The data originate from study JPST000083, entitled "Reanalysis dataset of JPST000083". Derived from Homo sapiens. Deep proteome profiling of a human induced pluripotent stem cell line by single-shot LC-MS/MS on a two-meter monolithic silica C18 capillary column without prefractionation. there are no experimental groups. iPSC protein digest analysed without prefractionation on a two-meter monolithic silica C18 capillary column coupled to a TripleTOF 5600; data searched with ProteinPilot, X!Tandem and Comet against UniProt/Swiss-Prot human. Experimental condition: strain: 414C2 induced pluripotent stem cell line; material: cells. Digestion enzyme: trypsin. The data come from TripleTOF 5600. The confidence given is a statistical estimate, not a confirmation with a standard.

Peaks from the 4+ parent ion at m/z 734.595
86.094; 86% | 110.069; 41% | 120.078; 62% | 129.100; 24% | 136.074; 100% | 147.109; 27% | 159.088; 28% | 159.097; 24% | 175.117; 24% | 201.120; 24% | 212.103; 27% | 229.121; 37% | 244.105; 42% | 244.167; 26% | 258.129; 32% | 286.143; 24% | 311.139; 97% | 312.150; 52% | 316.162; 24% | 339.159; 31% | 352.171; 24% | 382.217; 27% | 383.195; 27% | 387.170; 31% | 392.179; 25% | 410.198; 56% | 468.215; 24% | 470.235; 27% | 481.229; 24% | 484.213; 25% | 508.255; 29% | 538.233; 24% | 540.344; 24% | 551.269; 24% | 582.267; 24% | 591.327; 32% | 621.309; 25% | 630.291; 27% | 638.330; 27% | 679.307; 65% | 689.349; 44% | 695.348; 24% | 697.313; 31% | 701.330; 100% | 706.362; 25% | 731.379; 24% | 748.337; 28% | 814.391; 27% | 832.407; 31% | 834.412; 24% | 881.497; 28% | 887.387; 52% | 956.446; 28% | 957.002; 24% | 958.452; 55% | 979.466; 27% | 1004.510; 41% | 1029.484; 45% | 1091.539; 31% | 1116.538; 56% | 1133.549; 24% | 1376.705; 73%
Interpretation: [Gln->pyro-Glu]-QAQVATGGGPGAPPGSQPDYSAAWAEYYR
Reliability: good
Modifications: cyclisation to pyroglutamate on the N-terminus
Calculated monoisotopic mass: 2934.3209 Da
Bonds covered: 8 of 28
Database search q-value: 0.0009
Matched peaks: 136.074 -> imm. Y, 175.117 -> y1, 212.103 -> internal GGP, 311.139 -> b3, 387.170 -> internal WAE, 410.198 -> b4, 484.213 -> y3-NH3, 621.309 -> b7-H2O, 630.291 -> y4, 679.307 -> b8-NH3, 701.330 -> y5, 832.407 -> b10-H2O, 887.387 -> y6, 958.452 -> y7, 1029.484 -> y8